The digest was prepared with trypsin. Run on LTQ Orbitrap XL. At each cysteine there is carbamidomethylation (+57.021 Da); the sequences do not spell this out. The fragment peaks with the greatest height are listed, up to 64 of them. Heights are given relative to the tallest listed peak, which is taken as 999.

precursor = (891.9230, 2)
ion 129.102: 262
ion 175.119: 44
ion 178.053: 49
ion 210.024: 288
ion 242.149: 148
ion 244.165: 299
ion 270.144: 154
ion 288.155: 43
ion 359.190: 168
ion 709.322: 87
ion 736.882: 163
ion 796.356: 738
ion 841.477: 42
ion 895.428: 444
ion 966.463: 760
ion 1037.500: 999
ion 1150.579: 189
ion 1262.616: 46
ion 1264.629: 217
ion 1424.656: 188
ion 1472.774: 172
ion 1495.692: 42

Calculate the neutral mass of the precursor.
1781.831 Da, found by subtracting 1.00728 from the m/z and multiplying the difference by 2.

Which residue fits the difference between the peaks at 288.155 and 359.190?
The gap comes to 71.035. The residue that fits is alanine (A), residue mass 71.037.

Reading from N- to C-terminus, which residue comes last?
The residue is arginine (R).

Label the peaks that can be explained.
175.119: y1 | 709.322: y6 | 796.356: y7 | 895.428: y8 | 966.463: y9 | 1037.500: y10 | 1150.579: y11 | 1264.629: y12 | 1424.656: y13 | 1495.692: y14 | 288.155: b3 | 359.190: b4 | 270.144: b3-18 | 242.149: int AAV

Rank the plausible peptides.
SSIACNLAAVSANEGYR
Confidence: 99%

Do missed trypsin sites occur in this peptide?
No site was missed.

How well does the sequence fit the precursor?
The error is -2.9 ppm relative to the theoretical m/z of 891.9256.